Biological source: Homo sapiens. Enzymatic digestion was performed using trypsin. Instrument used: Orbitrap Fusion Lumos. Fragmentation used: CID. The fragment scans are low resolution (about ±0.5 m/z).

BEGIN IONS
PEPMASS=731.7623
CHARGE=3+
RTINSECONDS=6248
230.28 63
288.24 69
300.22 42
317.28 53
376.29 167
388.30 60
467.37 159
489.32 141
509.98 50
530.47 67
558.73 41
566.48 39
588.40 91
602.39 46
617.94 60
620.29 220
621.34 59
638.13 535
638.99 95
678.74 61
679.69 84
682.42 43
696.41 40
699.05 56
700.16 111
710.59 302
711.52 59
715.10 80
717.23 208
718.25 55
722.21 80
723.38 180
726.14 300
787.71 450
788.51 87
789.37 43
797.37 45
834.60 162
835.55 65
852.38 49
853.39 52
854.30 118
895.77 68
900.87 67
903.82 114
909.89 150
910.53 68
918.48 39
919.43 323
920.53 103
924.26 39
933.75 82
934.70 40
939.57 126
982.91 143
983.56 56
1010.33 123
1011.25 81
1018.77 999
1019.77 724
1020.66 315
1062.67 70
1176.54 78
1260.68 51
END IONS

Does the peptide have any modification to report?
Yes, a TMT 6/10/11-plex tag on the N-terminus, a TMT 6/10/11-plex tag on K13 and a TMT 6/10/11-plex tag on K14.

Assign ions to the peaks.
376.29: y_1 +K[TMT6plex]
834.60: y_3 +TK[TMT6plex]
933.75: y_4 +V
467.37: y_4^2+
1062.67: y_5 +E
588.40: y_6^2+ +L
638.13: y_7^2+ +V
787.71: y_10^2+ +PSD
903.82: y_12^2+ +TM
317.28: b_1 +[TMT6plex]-S
388.30: b_2 +A
489.32: b_3 +T
620.29: b_4 +M
919.43: b_7 +PSD
509.98: b_8^2+ +V
566.48: b_9^2+ +L
1260.68: b_10 +E
909.89: b_13^2+ +VTK[TMT6plex]
602.39: b_4-H2O
726.14: parent-H2O^3+
621.34: b_4 M+1
835.55: y_3 M+1
920.53: b_7 M+1
934.70: y_4 M+1

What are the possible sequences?
  [TMT6plex]-SATMPSDVLEVTK[TMT6plex]K[TMT6plex] | 0.99

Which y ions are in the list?
y1, y3, y4, y5, y6, y7, y10 and y12.

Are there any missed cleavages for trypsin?
The count is 1, after K13.

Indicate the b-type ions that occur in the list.
b1, b2, b3, b4, b7, b8, b9, b10 and b13.

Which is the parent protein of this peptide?
Eukaryotic initiation factor 4A-I (EIF4A1, P60842), residues 213 to 226.